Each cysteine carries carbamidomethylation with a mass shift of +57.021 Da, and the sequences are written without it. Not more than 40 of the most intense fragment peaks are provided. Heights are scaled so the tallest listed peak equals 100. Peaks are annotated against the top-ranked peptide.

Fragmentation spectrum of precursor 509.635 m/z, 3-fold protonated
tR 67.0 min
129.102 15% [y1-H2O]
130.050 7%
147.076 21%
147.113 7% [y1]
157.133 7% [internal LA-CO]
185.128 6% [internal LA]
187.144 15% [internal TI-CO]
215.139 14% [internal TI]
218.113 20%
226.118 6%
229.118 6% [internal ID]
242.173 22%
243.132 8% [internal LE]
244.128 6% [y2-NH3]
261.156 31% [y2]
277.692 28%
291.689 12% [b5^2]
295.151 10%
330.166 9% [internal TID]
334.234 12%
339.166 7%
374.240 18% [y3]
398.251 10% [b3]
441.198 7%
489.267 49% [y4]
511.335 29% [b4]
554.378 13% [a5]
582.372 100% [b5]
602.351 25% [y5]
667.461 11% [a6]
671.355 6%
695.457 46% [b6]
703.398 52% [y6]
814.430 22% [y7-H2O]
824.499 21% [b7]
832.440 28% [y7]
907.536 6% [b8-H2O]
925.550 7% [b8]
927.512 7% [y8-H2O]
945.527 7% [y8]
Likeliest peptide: LRQLALETIDINK, 99%
PTMs: none | Chemical formula: C67H119N19O21 | Calculated mass: 1525.8828 Da | Backbone bonds with an ion: 10 of 12 | Protein match: Splicing factor 3A subunit 2 (SF3A2, Q15428) | Position in protein: 30-42 | Organism: Homo sapiens | Residues the ladder does not order: L1-Q3

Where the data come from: This one is from Homo sapiens. The protein sample was treated with trypsin for digestion. Fragmentation used: HCD.